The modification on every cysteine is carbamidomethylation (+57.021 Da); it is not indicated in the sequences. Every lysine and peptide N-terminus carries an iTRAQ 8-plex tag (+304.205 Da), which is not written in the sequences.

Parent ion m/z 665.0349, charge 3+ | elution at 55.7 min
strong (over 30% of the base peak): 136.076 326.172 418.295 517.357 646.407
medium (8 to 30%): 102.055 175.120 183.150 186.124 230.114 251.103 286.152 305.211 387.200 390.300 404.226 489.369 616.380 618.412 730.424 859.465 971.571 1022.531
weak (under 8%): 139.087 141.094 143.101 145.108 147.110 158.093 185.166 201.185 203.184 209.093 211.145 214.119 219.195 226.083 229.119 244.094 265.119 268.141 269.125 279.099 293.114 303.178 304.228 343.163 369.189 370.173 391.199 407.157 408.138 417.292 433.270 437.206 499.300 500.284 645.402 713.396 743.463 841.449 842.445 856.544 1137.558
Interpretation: LVEPLDYENVITQR (99%)
Modified residues: only the fixed ones | Molecular formula: C82[13C]7H145N22[15N]O28 | Monoisotopic mass: 1992.0835 Da | Share of listed intensity explained: 83% | Cleavages seen: 11 of 13 | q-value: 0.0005 | Protein: Dedicator of cytokinesis 11 (Dock11, A0A0G2JV16) | Order not shown by the fragments: V2-E3, V10-I11
Fragment assignments:
175.12: y1
303.18: y2
404.23: y3
616.38: y5
730.42: y6
859.47: y7
1022.53: y8
1137.56: y9
418.30: b1
646.41: b3
743.46: b4
856.54: b5
971.57: b6
158.09: y1-NH3
286.15: y2-NH3
387.20: y3-NH3
499.30: y4-H2O
500.28: y4-NH3
713.40: y6-NH3
841.45: y7-H2O
842.45: y7-NH3
390.30: a1
489.37: a2
618.41: a3
183.15: int(PL-CO)
186.12: int(NV-CO)
211.15: int(PL)
214.12: int(NV)
226.08: int(EN-H2O)
229.12: int(VE)
230.11: int(TQ)
244.09: int(EN)
251.10: int(DY-CO)
265.12: int(YE-CO)
279.10: int(DY)
293.11: int(YE)
326.17: int(VEP)
343.16: int(ENV)
407.16: int(YEN)
408.14: int(DYE)
102.06: imm E
136.08: imm Y
305.21: cleaved tag

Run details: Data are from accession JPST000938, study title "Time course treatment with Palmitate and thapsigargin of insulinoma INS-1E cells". Sample source (organism): Rattus rattus. Experimental condition: material: INS-1E insulinoma cells; strain: INS-1E. Protease for the digest: trypsin. Spectra from LTQ Orbitrap Velos, fragmentation method HCD.